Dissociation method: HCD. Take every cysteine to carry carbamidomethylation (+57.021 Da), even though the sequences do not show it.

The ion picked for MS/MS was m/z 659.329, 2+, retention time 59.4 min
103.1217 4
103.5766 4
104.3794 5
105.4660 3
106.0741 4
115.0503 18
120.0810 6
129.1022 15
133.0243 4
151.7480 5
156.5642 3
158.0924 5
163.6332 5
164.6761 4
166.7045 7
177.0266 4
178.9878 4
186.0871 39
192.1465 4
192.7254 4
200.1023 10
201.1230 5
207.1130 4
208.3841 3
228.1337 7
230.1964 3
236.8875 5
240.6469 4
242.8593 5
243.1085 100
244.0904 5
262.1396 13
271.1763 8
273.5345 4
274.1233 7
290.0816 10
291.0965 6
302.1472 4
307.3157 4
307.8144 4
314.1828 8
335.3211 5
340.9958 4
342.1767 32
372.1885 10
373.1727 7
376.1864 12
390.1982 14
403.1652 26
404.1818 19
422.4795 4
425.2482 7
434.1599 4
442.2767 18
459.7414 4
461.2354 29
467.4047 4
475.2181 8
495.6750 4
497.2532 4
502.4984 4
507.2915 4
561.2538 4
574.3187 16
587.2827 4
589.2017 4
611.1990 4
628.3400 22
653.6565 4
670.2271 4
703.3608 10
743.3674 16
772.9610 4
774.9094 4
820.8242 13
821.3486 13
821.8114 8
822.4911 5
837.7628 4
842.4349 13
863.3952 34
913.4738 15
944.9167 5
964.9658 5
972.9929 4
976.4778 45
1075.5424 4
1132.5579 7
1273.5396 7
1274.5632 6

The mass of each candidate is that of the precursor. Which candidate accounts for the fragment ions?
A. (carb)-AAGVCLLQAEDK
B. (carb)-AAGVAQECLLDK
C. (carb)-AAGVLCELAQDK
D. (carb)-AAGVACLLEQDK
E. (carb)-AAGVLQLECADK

C fits best.

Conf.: 0.99
Peak identities: y_2 (262.1396); y_3 (390.1982); y_4 (461.2354); y_5 (574.3187); y_6 (703.3608); y_7 (863.3952); y_8 (976.4778); y_9 (1075.5424); y_10 (1132.5579); b_1 (115.0503); b_2 (186.0871); b_3 (243.1085); b_4 (342.1767); y_1-H2O (129.1022); y_3-H2O (372.1885); y_3-NH3 (373.1727); a_2 (158.0924); a_4 (314.1828); internal AQ (200.1023); internal AGV (228.1337); internal QD (244.0904); internal LC (274.1233); internal CE (290.0816); internal LCE (403.1652)